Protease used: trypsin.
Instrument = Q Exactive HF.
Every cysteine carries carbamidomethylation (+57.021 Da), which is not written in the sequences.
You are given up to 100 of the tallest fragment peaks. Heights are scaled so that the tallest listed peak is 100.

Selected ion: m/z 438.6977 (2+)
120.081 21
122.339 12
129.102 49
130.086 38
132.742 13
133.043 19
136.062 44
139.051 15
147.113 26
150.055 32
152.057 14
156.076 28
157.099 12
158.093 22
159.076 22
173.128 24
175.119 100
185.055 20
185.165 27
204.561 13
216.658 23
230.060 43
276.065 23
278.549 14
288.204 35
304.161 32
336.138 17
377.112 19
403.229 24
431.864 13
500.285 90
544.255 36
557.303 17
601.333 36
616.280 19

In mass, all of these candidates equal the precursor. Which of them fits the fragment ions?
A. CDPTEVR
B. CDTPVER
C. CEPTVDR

B
Number of matched b and y ions: 4 for A, 7 for B and 1 for C.

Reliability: near certain, 99%
What each peak is: 175.119 (y1); 500.285 (y4); 601.333 (y5); 304.161 (y2); 403.229 (y3); 276.065 (b2); 158.093 (y1-NH3); 377.112 (b3); 133.043 (a1)